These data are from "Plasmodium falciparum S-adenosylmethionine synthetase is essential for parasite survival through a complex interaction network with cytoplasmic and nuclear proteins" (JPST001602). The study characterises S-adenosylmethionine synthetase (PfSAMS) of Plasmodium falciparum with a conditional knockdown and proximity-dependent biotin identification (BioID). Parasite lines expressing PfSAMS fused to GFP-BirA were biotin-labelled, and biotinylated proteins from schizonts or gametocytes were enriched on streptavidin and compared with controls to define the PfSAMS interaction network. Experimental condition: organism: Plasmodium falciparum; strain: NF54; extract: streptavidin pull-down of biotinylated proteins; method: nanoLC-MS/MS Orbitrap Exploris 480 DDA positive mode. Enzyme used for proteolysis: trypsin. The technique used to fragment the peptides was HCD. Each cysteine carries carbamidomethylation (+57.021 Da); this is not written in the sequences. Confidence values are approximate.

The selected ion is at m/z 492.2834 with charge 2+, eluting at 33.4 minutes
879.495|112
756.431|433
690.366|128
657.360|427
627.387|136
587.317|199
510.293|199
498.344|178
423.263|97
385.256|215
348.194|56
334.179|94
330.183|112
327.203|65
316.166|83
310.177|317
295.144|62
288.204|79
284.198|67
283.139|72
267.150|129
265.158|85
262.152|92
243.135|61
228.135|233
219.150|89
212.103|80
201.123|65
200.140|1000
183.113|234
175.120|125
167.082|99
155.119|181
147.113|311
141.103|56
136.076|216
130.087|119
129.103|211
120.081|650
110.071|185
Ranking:
1) NLVFSLYK	confident, 99%
PTMs: none | Molecular formula: C48H74N10O12 | Monoisotopic mass: 982.5488 Da | Precursor error: +3.5 ppm | Matched intensity: 67% | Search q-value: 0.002 | Specificity: one end was not made by the enzyme | Order not fixed by the main ion series: N1-L2
Ions assigned:
879.495|112 [none]
756.431|433 [y6]
690.366|128 [none]
657.360|427 [y5]
627.387|136 [none]
587.317|199 [none]
510.293|199 [y4]
498.344|178 [none]
423.263|97 [y3]
385.256|215 [none]
348.194|56 [internal FSL]
334.179|94 [internal VFS]
330.183|112 [internal FSL-H2O]
327.203|65 [b3]
316.166|83 [internal VFS-H2O]
310.177|317 [y2]
295.144|62 [none]
288.204|79 [none]
284.198|67 [none]
283.139|72 [none]
267.150|129 [none]
265.158|85 [none]
262.152|92 [none]
243.135|61 [none]
228.135|233 [b2]
219.150|89 [none]
212.103|80 [none]
201.123|65 [internal SL]
200.140|1000 [a2]
183.113|234 [internal SL-H2O]
175.120|125 [none]
167.082|99 [none]
155.119|181 [none]
147.113|311 [y1]
141.103|56 [none]
136.076|216 [imm Y]
130.087|119 [y1-NH3]
129.103|211 [y1-H2O]
120.081|650 [imm F]
110.071|185 [none]